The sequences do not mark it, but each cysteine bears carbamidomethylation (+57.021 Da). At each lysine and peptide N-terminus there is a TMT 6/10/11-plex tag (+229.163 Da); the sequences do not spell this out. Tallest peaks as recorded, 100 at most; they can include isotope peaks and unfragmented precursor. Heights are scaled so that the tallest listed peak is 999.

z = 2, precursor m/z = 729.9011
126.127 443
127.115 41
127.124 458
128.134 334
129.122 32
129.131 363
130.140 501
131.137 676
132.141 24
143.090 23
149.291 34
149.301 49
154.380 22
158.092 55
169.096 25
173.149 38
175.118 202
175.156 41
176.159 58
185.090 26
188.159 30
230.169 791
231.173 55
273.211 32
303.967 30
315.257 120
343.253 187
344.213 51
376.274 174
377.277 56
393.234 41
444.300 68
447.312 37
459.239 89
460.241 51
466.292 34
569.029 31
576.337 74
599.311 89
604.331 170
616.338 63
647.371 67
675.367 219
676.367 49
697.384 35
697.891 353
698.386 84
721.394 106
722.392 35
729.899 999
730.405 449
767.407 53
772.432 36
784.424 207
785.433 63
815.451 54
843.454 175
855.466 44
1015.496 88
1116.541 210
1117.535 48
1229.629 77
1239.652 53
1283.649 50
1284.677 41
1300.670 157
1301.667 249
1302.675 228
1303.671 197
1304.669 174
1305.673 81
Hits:
1) LTCAPAPSGSLR (confidence 99%)
Modifications: only the fixed ones
Monoisotopic mass: 1457.7863 Da
Precursor mass error: +0.9 ppm
Explained intensity: 72%
Backbone bonds with an ion: 6 of 11
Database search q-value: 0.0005
Source protein: DNA-directed RNA polymerase I subunit RPA34 (Polr1g, Q76KJ5)
Measured neutral mass: 1457.788 Da
Order taken from the database: P5-A6, P7-L11
Identified fragments:
mz,ion
175.118,y1
616.338,y6
784.424,y8
855.466,y9
1015.496,y10
1116.541,y11
343.253,b1
444.300,b2
604.331,b3
675.367,b4
843.454,b6
1284.677,b11
158.092,y1-NH3
599.311,y6-NH3
767.407,y8-NH3
315.257,a1
576.337,a3
647.371,a4
729.899,precursor^2
169.096,internal AP
185.090,internal PS
230.169,intact tag
126.127,reporter ion
127.124,reporter ion
128.134,reporter ion
129.131,reporter ion
130.140,reporter ion
131.137,reporter ion
132.141,reporter ion M+1
231.173,intact tag M+1
676.367,b4 M+1
730.405,precursor^2 M+1
785.433,y8 M+1
1117.535,y11 M+1

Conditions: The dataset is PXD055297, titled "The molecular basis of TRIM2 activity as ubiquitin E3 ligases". Organisms in this study: Homo sapiens and Mus musculus. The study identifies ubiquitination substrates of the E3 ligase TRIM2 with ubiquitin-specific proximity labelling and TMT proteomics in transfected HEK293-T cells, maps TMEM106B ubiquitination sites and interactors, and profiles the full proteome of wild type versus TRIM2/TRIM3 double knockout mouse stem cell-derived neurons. The protease used was trypsin. These are HCD spectra.